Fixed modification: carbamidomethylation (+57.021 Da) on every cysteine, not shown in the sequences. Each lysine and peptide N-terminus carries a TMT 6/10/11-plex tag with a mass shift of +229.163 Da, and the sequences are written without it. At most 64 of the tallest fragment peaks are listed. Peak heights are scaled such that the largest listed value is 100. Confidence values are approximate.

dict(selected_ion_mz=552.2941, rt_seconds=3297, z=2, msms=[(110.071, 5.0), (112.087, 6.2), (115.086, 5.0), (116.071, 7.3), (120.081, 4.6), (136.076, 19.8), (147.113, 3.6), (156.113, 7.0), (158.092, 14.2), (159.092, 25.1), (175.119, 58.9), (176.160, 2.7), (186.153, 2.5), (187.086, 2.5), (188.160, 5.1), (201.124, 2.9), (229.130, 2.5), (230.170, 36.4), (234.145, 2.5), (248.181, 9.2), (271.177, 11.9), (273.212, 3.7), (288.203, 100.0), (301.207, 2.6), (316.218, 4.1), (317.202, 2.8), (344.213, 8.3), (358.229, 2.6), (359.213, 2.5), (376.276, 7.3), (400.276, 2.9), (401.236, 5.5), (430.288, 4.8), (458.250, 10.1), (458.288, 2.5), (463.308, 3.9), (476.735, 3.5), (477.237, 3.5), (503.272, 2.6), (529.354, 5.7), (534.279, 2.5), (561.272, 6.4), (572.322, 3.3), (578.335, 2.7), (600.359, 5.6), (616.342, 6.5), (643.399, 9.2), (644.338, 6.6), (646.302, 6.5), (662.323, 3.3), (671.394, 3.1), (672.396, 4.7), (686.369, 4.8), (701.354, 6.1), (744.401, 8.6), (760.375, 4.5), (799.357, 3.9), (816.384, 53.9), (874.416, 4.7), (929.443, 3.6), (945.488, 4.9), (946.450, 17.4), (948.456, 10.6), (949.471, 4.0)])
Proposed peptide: NGGWGDIR (confident, 99%)
Calculated monoisotopic mass: 1102.5722 Da
Precursor mass error: +1.3 ppm
Explained intensity: 60%
Source protein: Alpha-1,6-mannosyl-glycoprotein 2-beta-N-acetylglucosaminyltransferase (MGAT2, Q10469)
Protein's organism: Homo sapiens
Observed mass: 1102.574 Da
Marked peaks: 112.087 (immonium R-NH3) | 158.092 (y1-NH3) | 159.092 (immonium W) | 175.119 (y1) | 230.170 (whole tag) | 271.177 (y2-NH3) | 288.203 (y2) | 316.218 (a1) | 344.213 (b1) | 401.236 (b2) | 458.250 (b3) | 616.342 (a4) | 644.338 (b4) | 701.354 (b5) | 760.375 (y7) | 799.357 (b6-NH3) | 816.384 (b6)

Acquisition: Sample organism: Homo sapiens. Sample details: strain: HEK293; material: cell lysate; treatment: anti-myc co-immunoprecipitation (PMP22 bait); extract: anti-myc immunoprecipitate; method: TMT 6-plex, MudPIT LC-MS/MS. The proteins were cleaved with trypsin. Fragmentation was carried out by HCD.